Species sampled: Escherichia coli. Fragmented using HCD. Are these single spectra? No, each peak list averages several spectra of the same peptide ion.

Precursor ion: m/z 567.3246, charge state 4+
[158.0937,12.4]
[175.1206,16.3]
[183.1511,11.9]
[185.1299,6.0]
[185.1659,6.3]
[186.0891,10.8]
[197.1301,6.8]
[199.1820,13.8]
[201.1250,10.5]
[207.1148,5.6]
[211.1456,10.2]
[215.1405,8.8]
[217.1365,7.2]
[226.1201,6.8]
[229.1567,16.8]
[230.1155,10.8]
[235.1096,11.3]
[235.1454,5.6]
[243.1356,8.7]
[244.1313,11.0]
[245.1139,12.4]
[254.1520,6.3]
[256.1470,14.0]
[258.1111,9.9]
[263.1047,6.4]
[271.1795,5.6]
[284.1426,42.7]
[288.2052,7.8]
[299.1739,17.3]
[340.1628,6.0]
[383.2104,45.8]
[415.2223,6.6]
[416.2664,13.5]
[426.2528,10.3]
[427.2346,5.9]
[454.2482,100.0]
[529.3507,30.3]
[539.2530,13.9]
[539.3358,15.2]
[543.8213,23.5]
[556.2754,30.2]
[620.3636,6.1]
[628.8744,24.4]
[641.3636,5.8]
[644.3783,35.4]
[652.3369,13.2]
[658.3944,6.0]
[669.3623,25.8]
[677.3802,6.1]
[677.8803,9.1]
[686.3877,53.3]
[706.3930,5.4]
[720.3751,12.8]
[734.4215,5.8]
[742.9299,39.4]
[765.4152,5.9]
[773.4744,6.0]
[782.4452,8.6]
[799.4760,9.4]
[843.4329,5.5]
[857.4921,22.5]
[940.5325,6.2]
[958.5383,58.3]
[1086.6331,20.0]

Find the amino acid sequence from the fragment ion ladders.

Precursor at m/z 567.3246 and 4+, hence neutral mass 2265.269 Da.

The y series goes from the C-terminus, and its starting value is water plus a proton (19.018):
y1 175.1206: +156.1028 = R
y2 288.2052: +113.0846 = L/I
y3 416.2664: +128.0612 = Q
y4 529.3507: +113.0843 = L/I
y5 644.3783: +115.0276 = D
y7 857.4921: +213.1138 = a gap consistent with G + R, or N + V
y8 958.5383: +101.0462 = T
y9 1086.6331: +128.0948 = K
What remains between the final y ion and the whole peptide (MH+)? 1179.64 = unidentified residues

From the N-terminus, the b series, with one proton (1.007) as its origin:
b2 186.0891: +185.0818 = a gap consistent with A + N, or G + Q
b3 299.1739: +113.0848 = L/I
b4 427.2346: +128.0607 = Q
b5 556.2754: +129.0408 = E
b6 669.3623: +113.0869 = L/I
b7 782.4452: +113.0829 = L/I

Across the two ladders, b 782.4452 to the complement of y 1086.6331: 398.21 = unidentified residues

These steps get as far as (185.0818 Da)LQELL(398.21 Da)KT(213.1138 Da)DLQLR, leaving the gaps open. Mass does not tell L from I, so L stands for either.

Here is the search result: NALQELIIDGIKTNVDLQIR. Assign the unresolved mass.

- NA: calculated 185.080, observed 185.0818
- IDGI: calculated 398.217, observed 398.21
- NV: calculated 213.111, observed 213.1138
The whole peptide comes to 2265.269 Da, against 2265.269 measured.

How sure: 99%
Peaks accounted for:
| m/z | ion |
|---|---|
| 158.0937 | a2 |
| 175.1206 | y1 |
| 185.1299 | internal AL |
| 186.0891 | b2 |
| 215.1405 | internal EL-28 |
| 230.1155 | internal QE-28 |
| 243.1356 | internal EL |
| 258.1111 | internal QE |
| 271.1795 | a3 |
| 288.2052 | y2 |
| 299.1739 | b3 |
| 416.2664 | y3 |
| 427.2346 | b4 |
| 529.3507 | y4 |
| 539.2530 | b5-17 |
| 543.8213 | y9^2+ |
| 556.2754 | b5 |
| 620.3636 | y11-17^2+ |
| 628.8744 | y11^2+ |
| 641.3636 | a6 |
| 644.3783 | y5 |
| 652.3369 | b6-17 |
| 669.3623 | b6 |
| 677.3802 | y12-18^2+ |
| 677.8803 | y12-17^2+ |
| 686.3877 | y12^2+ |
| 734.4215 | y13-17^2+ |
| 742.9299 | y13^2+ |
| 765.4152 | b7-17 |
| 782.4452 | b7 |
| 799.4760 | y14^2+ |
| 857.4921 | y7 |
| 940.5325 | y8-18 |
| 958.5383 | y8 |
| 1086.6331 | y9 |